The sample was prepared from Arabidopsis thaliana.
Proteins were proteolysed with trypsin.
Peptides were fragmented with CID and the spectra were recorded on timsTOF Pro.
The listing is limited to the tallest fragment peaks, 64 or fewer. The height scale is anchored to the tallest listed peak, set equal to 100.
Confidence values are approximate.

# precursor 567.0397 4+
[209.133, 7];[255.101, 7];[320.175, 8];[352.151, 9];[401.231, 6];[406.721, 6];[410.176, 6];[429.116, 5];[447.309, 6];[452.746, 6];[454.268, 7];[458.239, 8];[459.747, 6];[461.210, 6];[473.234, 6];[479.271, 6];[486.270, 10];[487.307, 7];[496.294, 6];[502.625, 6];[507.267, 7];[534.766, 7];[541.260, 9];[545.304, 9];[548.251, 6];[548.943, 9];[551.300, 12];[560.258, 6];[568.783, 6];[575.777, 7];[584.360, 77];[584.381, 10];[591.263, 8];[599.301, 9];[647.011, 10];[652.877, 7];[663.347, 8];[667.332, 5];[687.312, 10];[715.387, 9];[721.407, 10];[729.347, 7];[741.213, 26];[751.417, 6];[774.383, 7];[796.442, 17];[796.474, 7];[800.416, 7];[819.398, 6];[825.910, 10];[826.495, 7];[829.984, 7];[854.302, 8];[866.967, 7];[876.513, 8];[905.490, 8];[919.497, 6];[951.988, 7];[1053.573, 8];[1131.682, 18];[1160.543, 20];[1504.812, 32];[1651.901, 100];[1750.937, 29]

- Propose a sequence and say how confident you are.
  1. YYTSVFSNHLEKPDPSKPR: almost certain, 99%

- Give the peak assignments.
  1651.901 → y14
584.360 → y5
1504.812 → y13
1750.937 → y15
796.442 → y7
551.300 → y14^3
647.011 → y17^3
1053.573 → y9
866.967 → y15-H2O^2
454.268 → y8-NH3^2
487.307 → y4
919.497 → y16^2
410.176 → b3-H2O

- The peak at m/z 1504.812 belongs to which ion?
  Identity of m/z 1504.812: y13 - the last 13 residues (SNHLEKPDPSKPR), charge 1+.

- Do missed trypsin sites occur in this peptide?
  None were missed.

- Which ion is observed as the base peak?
  The peak at m/z 1651.901 comes from y14, that is, the last 14 residues (FSNHLEKPDPSKPR), charge 1+.

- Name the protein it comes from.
  Beta-glucosidase 23 (BGLU23, Q9SR37), residues 345 to 363 (not unique: other genes encoding it, 2).